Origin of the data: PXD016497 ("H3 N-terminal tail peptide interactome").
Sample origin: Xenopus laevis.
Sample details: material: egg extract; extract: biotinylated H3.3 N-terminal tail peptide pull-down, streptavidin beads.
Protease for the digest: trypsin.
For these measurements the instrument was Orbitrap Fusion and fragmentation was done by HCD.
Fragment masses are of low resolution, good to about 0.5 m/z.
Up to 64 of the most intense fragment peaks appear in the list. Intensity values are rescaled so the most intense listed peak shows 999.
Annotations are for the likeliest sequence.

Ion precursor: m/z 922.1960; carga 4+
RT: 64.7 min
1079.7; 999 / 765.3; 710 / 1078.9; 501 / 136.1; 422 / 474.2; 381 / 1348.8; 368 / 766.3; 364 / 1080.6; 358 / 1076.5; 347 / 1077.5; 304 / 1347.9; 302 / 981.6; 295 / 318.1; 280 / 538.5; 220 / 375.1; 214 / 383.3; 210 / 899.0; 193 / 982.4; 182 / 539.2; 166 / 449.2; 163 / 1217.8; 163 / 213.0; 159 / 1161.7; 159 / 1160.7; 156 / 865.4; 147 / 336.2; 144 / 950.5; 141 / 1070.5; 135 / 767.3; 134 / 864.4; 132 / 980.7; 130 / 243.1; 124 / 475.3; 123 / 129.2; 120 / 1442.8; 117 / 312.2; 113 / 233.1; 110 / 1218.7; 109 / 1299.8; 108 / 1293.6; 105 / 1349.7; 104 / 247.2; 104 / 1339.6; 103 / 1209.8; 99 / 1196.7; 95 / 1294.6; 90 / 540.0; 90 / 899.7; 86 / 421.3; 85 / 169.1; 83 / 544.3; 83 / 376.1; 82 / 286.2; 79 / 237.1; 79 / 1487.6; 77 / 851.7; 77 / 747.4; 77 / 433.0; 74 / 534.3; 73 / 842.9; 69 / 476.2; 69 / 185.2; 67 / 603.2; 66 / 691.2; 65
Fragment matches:
- 474.2: y4
- 765.3: y7
- 383.3: y7++
- 864.4: y8
- 433.0: y8++
- 1076.5: y10
- 1078.9: y20++
- 1160.7: y21++
- 1217.8: y22++
- 1347.9: y24++
- 899.0: y24+++
- 336.2: b3
- 449.2: b4
- 129.2: y1-H2O
- 247.2: b2-H2O
- 318.1: b3-H2O
- 544.3: b5-H2O
- 237.1: a2
- 421.3: a4
- 534.3: a5
- 136.1: Y immonium
- 475.3: y4 iso1
- 766.3: y7 iso1
Peptide call: YTALLNQSTPYNYPVPVRDDGNMPDVPGHPTEK, fairly confident
Precursor error: +0.8 ppm
Observed mass: 3684.755 Da